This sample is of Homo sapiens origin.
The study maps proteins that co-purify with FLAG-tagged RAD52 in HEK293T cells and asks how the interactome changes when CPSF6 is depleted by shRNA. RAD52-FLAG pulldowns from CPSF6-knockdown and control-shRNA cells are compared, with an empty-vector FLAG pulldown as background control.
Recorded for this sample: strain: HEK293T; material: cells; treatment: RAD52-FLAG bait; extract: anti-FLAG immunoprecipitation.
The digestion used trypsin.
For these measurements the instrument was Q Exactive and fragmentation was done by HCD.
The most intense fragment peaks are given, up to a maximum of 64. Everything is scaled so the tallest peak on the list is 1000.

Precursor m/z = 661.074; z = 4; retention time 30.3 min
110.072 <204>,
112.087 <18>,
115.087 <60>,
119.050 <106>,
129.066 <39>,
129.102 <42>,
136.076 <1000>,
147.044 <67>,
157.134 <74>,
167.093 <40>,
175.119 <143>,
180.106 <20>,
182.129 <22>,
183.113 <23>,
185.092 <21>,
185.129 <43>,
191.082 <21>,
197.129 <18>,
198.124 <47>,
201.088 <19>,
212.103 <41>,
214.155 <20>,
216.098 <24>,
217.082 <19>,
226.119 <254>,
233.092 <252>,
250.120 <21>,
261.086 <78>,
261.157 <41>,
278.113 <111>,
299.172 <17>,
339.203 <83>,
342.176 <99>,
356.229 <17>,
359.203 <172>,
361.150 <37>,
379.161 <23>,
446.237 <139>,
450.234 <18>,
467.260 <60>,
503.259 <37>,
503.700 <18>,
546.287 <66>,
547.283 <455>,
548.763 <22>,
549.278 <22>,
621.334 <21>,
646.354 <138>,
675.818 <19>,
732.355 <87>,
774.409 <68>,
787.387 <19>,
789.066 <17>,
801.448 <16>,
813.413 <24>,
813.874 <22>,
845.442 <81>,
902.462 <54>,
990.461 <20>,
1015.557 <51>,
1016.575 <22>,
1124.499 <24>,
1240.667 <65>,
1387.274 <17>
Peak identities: 175.12: y1; 359.20: y3; 180.11: y3^2+; 446.24: y4; 547.28: y5; 646.35: y6; 774.41: y7; 902.46: y8; 1015.56: y9; 1240.67: y11; 278.11: b2; 813.87: b14^2+; 342.18: y3-17; 261.09: b2-17; 503.70: b8-17^2+; 250.12: a2; 157.13: AL-28 internal; 185.09: SP internal; 185.13: AL internal; 198.12: PQ-28 internal; 212.10: PN internal; 226.12: PQ internal; 339.20: PQL internal; 467.26: PQLQ internal; 110.07: immonium H; 112.09: immonium R-17; 136.08: immonium Y
Ranking:
#1 YNSC[Carbamidomethyl]RPNMALGHPQLQQVTSPSR, probability 90%
Mods: carbamidomethylation on C4
Chemical formula: C110H177N37O35S2
Calculated mass: 2640.2649 Da
Share of listed intensity explained: 71%
Bonds covered: 10 of 22
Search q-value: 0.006
Protein match: DNA repair protein RAD52 homolog (RAD52, P43351)
Position in protein: 205-227
Measured neutral mass: 2640.267 Da